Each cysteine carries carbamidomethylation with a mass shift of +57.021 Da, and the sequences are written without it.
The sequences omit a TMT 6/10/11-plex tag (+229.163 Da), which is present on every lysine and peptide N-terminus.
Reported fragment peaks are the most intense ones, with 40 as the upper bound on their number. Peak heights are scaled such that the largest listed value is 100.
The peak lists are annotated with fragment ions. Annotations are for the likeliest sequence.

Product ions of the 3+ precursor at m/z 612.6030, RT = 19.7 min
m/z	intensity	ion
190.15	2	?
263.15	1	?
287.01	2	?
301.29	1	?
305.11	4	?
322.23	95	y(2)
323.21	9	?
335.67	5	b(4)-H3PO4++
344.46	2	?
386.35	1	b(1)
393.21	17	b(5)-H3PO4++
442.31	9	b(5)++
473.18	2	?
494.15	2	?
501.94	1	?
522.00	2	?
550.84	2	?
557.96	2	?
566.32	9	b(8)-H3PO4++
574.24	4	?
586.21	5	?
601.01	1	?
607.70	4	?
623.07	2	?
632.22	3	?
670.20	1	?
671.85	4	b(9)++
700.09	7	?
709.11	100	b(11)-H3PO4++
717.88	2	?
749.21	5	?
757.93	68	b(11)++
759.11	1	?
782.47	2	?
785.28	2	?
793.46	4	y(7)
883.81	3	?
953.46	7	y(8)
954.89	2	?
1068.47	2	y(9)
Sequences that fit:
- RSQS(+79.97)DCGELGDFR, 75%
- RS(+79.97)QSDCGELGDFR, 20%
The site of the modification is ambiguous.
Measured neutral mass: 1834.787 Da

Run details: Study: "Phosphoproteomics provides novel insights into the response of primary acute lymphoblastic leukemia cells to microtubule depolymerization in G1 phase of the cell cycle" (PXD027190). This one is from Homo sapiens. The study asks which protein expression and phosphorylation changes follow microtubule depolymerization by vincristine in G1-phase primary acute lymphoblastic leukemia cells. Elutriated G1 cells were treated with vehicle or vincristine for 12 h, with or without palbociclib pretreatment to block death induction, in biological triplicate and measured by TMT-multiplexed phosphoproteomics and total proteomics. Recorded for this sample: strain: ALL-5 primary acute lymphoblastic leukemia cells; material: cells (G1 phase, elutriated); health: acute lymphoblastic leukemia; medium: Iscove's Modified Dulbecco's Medium with supplements; extract: phosphopeptide enriched (TiO2 and Fe-NTA). The sample was digested using trypsin. Instrument for these spectra: Orbitrap Fusion Lumos. Low-resolution MS/MS; allow 0.5 m/z on fragment masses.